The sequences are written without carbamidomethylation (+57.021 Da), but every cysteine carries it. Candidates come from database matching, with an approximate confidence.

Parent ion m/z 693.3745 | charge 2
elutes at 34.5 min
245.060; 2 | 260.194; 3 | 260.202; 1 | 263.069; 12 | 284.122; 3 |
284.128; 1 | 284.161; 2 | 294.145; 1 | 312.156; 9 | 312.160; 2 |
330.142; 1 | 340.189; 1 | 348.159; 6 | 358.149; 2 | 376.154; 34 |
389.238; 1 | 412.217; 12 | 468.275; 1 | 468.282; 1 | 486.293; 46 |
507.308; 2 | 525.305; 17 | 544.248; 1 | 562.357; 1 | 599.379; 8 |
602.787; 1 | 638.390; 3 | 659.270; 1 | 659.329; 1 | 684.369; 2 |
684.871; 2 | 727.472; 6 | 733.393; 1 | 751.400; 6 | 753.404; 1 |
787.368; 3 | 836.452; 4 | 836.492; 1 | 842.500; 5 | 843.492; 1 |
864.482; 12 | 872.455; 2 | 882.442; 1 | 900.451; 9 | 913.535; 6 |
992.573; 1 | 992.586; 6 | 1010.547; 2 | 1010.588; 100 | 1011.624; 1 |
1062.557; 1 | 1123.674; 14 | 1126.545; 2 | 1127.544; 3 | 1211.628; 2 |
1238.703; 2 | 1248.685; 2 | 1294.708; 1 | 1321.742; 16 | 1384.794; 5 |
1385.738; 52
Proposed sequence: M(ox)DIPADKIPELK - very high, 99%
Mods: oxidation on M1
Precursor error: +5.2 ppm
Intensity explained: 83%
Neutral mass: 1384.734 Da
Stretches of unproven order: L11-K12
Peak labels: {"y_9": 1010.588, "precursor": 1385.738, "y_4": 486.293, "b_3": 376.154, "internal PADKI": 525.305, "y_10": 1123.674, "b_2": 263.069, "internal PADK": 412.217, "b_8": 900.451, "b_3-CH4SO": 312.156, "y_5": 599.379, "y_8": 913.535, "y_6": 727.472, "a_3": 348.159, "y_7": 842.500, "b_8-CH4SO": 836.452, "b_7": 787.368, "y_2": 260.194, "internal PAD": 284.122, "b_10 isotope": 1127.544, "precursor-H2O++ isotope": 684.871, "b_10": 1126.545, "y_11": 1238.703, "precursor-H2O++": 684.369, "b_2-H2O": 245.060, "a_8": 872.455, "internal IPE": 340.189, "y_4-H2O": 468.282, "b_8-H2O": 882.442, "b_6": 659.270, "b_5": 544.248, "y_3": 389.238, "y_9-H2O": 992.573}

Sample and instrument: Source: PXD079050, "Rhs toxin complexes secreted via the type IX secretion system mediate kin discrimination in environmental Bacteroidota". Species sampled: Chryseobacterium nematophagum. Experimental condition: material: culture supernatant (secreted proteins); time: overnight culture; extract: TCA precipitation. Proteins were subjected to digestion with trypsin. Note that the instrument was timsTOF HT.